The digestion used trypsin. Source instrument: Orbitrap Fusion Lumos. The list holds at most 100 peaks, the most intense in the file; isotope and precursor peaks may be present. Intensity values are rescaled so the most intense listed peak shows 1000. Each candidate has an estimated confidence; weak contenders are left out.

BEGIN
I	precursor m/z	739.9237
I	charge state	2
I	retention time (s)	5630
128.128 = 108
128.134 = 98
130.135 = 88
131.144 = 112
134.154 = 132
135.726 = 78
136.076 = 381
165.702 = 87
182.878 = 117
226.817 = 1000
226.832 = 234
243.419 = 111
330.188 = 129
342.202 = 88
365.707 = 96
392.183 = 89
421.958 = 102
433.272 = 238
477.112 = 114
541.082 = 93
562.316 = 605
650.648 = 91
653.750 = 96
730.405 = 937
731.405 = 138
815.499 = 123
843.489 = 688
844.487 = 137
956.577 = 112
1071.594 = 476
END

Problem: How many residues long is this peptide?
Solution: 10 amino acid residues.

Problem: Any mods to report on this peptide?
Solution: Yes, a TMTpro tag on the N-terminus.

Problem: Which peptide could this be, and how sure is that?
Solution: [TMTpro]-QEPALIDYLI
Confidence in the match: near certain

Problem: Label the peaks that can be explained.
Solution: reporter ion = 128.128; reporter ion = 128.134; reporter ion = 130.135; reporter ion = 131.144; reporter ion = 134.154; immonium Y = 136.076; int(LID) = 342.202; int(IDY) = 392.183; b1 = 433.272; b2 = 562.316; b4 = 730.405; b4 iso1 = 731.405; a5 = 815.499; b5 = 843.489; b5 iso1 = 844.487; b6 = 956.577; b7 = 1071.594